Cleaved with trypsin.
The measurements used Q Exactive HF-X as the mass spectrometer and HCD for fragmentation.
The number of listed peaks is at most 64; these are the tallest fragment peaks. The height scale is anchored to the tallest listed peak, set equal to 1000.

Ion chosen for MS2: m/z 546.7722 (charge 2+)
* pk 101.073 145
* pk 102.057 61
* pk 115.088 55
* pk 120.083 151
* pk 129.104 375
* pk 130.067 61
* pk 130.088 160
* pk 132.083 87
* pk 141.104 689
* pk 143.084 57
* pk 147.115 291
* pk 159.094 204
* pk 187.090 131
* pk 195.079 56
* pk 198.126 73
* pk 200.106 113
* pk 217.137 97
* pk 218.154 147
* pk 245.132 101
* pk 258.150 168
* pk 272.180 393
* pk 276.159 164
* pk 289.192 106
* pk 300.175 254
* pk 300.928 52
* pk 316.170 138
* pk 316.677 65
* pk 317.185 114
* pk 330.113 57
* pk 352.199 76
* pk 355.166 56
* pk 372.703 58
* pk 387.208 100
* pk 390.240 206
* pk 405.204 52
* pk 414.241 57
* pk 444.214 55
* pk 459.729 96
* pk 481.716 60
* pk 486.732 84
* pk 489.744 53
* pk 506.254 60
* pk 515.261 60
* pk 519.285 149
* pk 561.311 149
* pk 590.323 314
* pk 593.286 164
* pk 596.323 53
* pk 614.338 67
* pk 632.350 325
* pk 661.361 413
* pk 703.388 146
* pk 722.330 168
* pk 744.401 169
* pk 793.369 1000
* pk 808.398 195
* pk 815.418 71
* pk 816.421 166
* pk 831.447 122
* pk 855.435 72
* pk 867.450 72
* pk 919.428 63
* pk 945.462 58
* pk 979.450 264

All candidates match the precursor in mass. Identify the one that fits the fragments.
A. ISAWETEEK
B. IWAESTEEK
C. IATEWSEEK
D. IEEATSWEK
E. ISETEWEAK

B
Count of matched b and y ions: 5 for A, 9 for B, 4 for C, 3 for D and 3 for E.

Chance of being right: 0.99
Fragment ions: Imm-E at 102.06; y1-18 at 129.10; y1-17 at 130.09; y1 at 147.12; Imm-W at 159.09; y2-18 at 258.15; a2 at 272.18; y2 at 276.16; b2 at 300.18; y3 at 405.20; y8-17(2+) at 481.72; y4 at 506.25; y5 at 593.29; y6 at 722.33; y7 at 793.37; y8 at 979.45